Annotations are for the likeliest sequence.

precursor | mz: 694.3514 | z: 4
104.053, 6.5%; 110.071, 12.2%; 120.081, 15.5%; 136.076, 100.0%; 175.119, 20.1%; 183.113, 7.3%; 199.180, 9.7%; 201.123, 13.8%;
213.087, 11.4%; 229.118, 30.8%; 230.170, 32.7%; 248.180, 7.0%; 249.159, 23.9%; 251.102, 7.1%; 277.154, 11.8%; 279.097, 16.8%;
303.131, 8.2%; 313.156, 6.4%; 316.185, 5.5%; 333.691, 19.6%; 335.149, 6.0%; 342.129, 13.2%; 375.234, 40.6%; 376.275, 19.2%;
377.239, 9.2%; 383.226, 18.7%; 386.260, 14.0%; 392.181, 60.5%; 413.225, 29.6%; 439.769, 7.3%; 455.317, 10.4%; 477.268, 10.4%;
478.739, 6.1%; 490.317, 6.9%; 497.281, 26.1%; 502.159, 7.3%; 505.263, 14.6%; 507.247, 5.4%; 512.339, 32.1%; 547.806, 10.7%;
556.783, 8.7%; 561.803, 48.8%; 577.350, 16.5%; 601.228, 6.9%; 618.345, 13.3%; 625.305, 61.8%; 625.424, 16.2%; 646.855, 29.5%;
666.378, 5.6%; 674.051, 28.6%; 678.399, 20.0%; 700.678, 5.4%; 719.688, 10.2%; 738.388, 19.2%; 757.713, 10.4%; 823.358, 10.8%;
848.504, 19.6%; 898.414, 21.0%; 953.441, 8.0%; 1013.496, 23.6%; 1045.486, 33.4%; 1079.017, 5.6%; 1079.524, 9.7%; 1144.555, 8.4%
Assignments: 110.071 immonium H, 120.081 immonium F, 136.076 immonium Y, 175.119 y1, 201.123 a2, 213.087 internal PD, 229.118 b2, 230.170 whole tag, 249.159 internal YI-CO, 251.102 internal DY-CO, 277.154 internal YI, 279.097 internal DY, 313.156 y5++, 342.129 internal PDE, 392.181 b3, 413.225 y3, 455.317 internal PK[TMT6plex], 477.268 a4, 502.159 internal PDEC[Carbamidomethyl], 505.263 b4, 512.339 internal GPK[TMT6plex], 601.228 internal PDEC[Carbamidomethyl]V, 618.345 b5, 625.305 y5, 625.424 internal LGPK[TMT6plex], 700.678 y15+++, 719.688 y16+++, 738.388 y6, 823.358 y13++, 898.414 y7, 1045.486 y8, 1079.017 y16++, 1079.524 y16++ iso1, 1144.555 y9
Putative IDs: {"IDYILGPK[TMT6plex]PDEC[Carbamidomethyl]VFC[Carbamidomethyl]LPDHTR": "99%"}
Molecular formula: C121[13C]4H193N30[15N]O36S2; Error: -0.2 ppm; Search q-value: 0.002; From protein: HIT domain-containing protein (DQK91_06270, A0A6P1ZLS6); Residues: 10-30; Protein's organism: Oceanidesulfovibrio marinus; Neutral mass: 2773.376 Da; Residues the ladder does not order: I1-D2, P7-K8, P9-C12, P17-D18, H19-T20

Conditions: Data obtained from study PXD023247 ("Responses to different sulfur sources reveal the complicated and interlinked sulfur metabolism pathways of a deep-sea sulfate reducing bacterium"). The sample material stems from Oceanidesulfovibrio marinus. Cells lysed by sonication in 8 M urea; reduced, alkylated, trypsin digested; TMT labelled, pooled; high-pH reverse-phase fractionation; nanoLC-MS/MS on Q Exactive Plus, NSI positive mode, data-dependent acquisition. Sample details: run type: fraction series; strain: CS1; material: cells. Digested with trypsin. The peptide ions were fragmented by HCD; the mass spectrometer was Q Exactive Plus.